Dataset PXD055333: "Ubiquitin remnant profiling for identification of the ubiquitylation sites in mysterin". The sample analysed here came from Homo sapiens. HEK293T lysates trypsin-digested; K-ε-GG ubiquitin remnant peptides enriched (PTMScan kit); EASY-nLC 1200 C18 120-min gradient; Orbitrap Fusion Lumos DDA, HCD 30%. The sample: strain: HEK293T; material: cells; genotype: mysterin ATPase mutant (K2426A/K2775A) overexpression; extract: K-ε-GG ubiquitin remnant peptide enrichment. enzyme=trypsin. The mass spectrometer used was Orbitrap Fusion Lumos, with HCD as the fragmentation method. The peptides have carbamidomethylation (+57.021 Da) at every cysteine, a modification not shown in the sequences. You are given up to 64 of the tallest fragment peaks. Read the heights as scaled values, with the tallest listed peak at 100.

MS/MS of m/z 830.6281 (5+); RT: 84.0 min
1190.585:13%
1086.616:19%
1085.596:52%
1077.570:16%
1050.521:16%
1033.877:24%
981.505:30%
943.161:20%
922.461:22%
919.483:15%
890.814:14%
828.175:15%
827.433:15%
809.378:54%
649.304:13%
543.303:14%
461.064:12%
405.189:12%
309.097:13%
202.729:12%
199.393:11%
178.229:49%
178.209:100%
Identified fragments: b7 2+ (405.189) | y10 2+ (543.303) | b7 (809.378) | y24 3+ (919.483) | b8 (922.461) | y25 3+ (943.161) | y28 3+ (1033.877) | b9 (1050.521) | y10 (1085.596) | b11-H2O (1190.585)
Best match: IHVSDQELQSANASVDDSRLEELK(+114.04)ATLPSPDKLPGFK, probability 60%
Measured neutral mass: 4148.104 Da